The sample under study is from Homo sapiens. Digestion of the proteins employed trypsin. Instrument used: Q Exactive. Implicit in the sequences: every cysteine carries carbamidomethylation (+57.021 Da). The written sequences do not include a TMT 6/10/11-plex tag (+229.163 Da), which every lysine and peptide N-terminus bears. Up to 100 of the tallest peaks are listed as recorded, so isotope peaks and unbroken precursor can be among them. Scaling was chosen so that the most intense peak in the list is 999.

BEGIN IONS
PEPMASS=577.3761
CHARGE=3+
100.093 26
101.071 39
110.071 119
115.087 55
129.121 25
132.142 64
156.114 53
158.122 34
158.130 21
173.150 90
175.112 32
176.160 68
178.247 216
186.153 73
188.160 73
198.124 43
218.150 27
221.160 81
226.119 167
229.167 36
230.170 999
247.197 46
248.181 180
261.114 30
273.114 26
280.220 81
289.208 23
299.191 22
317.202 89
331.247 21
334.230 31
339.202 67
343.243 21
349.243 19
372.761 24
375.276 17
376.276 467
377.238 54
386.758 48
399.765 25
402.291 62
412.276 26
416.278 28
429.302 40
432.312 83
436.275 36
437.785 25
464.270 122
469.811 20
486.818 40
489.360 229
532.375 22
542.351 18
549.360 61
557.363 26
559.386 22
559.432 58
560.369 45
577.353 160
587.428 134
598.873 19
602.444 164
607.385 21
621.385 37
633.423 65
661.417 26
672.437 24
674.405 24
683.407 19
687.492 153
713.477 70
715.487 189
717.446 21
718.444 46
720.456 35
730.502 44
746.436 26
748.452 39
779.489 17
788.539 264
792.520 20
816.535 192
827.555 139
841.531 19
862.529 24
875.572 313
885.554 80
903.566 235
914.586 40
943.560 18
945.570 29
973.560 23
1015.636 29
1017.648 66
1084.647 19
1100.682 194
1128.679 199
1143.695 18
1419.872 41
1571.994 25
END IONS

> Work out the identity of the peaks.
376.276 (y1 +K); 489.360 (y2 +L); 602.444 (y3 +L); 730.502 (y4 +Q); 827.555 (y5 +P); 914.586 (y6 +S); 1015.636 (y7 +T); 1143.695 (y8 +Q); 587.428 (b1 +K); 715.487 (b2 +Q); 816.535 (b3 +T); 903.566 (b4 +S); 1128.679 (b6 +PQ); 621.385 (b7++ +L); 713.477 (y4-NH3); 349.243 (b2-H2O++); 399.765 (b3-H2O++); 885.554 (b4-H2O); 559.432 (a1); 687.492 (a2); 788.539 (a3); 875.572 (a4); 1100.682 (a6); 339.202 (internal-PQL); 101.071 (imm(Q)); 230.170 (whole tag)

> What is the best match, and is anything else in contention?
- KQTSPQLLK [very strong]

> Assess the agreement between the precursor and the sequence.
Theory gives m/z 577.3763; the error is then -0.3 ppm.

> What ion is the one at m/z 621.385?
m/z 621.385 represents b7++, namely the first 7 residues (KQTSPQL), charge 2+.